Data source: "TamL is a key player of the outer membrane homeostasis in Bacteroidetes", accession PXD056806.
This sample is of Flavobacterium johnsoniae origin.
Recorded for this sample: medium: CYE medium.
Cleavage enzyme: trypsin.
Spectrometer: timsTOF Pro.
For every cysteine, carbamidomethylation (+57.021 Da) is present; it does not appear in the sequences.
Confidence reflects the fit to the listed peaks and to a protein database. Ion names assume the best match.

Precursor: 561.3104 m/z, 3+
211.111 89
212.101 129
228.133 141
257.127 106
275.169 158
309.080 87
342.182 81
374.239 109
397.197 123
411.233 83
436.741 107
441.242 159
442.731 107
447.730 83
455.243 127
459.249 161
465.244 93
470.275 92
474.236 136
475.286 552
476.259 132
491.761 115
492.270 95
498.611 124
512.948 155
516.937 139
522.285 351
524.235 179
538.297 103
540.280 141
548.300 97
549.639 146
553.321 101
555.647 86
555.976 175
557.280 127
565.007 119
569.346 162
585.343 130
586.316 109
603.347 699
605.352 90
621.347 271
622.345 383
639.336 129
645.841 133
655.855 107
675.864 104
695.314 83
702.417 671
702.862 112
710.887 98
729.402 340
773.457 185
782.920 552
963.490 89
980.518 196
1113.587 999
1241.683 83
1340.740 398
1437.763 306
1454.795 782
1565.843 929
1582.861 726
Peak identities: 211.111 (b2-NH3); 228.133 (b2); 275.169 (y3); 342.182 (b3); 374.239 (y4); 441.242 (b4); 455.243 (b8^2+); 470.275 (internal QNVK); 475.286 (y5); 548.300 (y11-H2O^2+); 555.647 (p-NH3^3+); 569.346 (b5); 585.343 (y6-H2O); 586.316 (y6-NH3); 603.347 (y6); 621.347 (y12^2+); 645.841 (b12-H2O^2+); 702.417 (y7); 773.457 (y8); 782.920 (y15-H2O^2+); 963.490 (b9-NH3); 980.518 (b9); 1113.587 (y11); 1241.683 (y12); 1340.740 (y13); 1437.763 (y14-NH3); 1454.795 (y14); 1565.843 (y15-NH3); 1582.861 (y15)
Shortlist: {"VQNVKPENAVQTVGAK": "confident, 99%"}
PTMs: none | Share of listed intensity explained: 65% | Backbone bonds with an ion: 11 of 15 | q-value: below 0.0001 | Species: Flavobacterium johnsoniae | Order not fixed by the main ion series: P6-N8, G14-K16